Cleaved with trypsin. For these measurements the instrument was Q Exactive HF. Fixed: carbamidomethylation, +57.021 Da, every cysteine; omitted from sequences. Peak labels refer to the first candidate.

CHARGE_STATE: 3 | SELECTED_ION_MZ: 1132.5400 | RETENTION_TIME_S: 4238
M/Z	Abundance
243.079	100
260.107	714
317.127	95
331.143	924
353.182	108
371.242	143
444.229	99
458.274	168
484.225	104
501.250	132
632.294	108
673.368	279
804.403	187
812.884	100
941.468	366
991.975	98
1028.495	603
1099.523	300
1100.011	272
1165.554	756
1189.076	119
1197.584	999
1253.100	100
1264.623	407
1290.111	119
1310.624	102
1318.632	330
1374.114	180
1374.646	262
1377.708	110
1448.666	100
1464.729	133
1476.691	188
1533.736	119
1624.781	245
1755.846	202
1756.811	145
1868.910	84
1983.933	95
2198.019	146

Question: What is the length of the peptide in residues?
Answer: A total of 31 residues.

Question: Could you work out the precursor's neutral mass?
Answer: 3394.598 Da, found by subtracting 1.00728 from the m/z and multiplying the difference by 3.

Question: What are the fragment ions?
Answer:
243.079,b2-NH3
260.107,b2
317.127,internal GMQ
331.143,b3
371.242,y3
444.229,b4
458.274,y4
484.225,b5-NH3
501.250,b5
632.294,b6
673.368,y6
804.403,y7
812.884,y14^2+
941.468,y8
991.975,y17^2+
1028.495,y9
1099.523,b11
1165.554,y10
1189.076,y21-NH3^2+
1197.584,y21^2+
1253.100,y22-NH3^2+
1264.623,y11
1290.111,y23^2+
1318.632,y24^2+
1377.708,y12
1464.729,y13
1476.691,y27^2+
1624.781,y14
1868.910,y16
2198.019,y19

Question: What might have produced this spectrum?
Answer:
* MQALGMQGGQPVSQNLMCSIVHSHMSQSPVR	99%